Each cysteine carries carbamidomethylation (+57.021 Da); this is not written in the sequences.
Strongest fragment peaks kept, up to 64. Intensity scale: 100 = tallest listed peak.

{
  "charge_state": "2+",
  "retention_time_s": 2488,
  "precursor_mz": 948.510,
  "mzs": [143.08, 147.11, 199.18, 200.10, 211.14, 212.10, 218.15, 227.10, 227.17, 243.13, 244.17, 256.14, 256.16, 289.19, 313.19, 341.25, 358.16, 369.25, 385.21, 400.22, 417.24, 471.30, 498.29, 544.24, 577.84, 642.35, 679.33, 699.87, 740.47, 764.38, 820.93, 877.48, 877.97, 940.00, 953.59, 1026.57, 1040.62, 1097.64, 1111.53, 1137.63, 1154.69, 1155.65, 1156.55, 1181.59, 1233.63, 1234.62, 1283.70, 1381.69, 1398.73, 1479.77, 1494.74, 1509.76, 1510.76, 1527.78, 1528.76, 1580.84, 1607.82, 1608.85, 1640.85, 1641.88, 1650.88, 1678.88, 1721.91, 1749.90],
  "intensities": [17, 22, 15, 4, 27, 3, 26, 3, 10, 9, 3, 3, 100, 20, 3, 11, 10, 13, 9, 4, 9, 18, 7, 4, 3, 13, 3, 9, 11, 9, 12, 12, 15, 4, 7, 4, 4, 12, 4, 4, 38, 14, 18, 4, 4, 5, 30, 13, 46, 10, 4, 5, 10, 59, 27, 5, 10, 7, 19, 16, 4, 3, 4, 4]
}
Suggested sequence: AALLEDEGGSGRPLLQAAK
Confidence: very high
Alternatives: none in contention
Mods: none
Chemical formula: C81H138N24O28
Calculated monoisotopic mass: 1895.0112 Da
Backbone bonds with an ion: 14 of 18
Protein match: Talin-1 (TLN1, Q9Y490)
Peak labels: 147.11 is y_1+, 218.15 is y_2+, 289.19 is y_3+, 417.24 is y_4+, 740.47 is y_7+, 953.59 is y_9+, 1040.62 is y_10+, 1097.64 is y_11+, 577.84 is y_12++, 1283.70 is y_13+, 642.35 is y_13++, 1398.73 is y_14+, 699.87 is y_14++, 1527.78 is y_15+, 1640.85 is y_16+, 820.93 is y_16++, 877.48 is y_17++, 143.08 is b_2+, 256.16 is b_3+, 369.25 is b_4+, 498.29 is b_5+, 1156.55 is b_12+, 1479.77 is b_15+, 1678.88 is b_17+, 1749.90 is b_18+, 400.22 is y_4-NH3+, 1137.63 is y_12-NH3+, 1509.76 is y_15-H2O+, 341.25 is a_4+, 1650.88 is a_17+, 1721.91 is a_18+, 940.00 is precursor-NH3++, 199.18 is int LL-CO, 200.10 is int QA, 211.14 is int PL, 227.17 is int LL, 243.13 is int LE, 313.19 is int LQA, 358.16 is int LED, 877.97 is y_17++ 13C

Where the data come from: The sample was sourced from Homo sapiens. Conditions of this sample: clinical group: rheumatoid arthritis; material: CD14+ monocytes; treatment: tocilizumab; time: 4 months; method: LC-MS/MS Q Exactive. Fragmentation = HCD.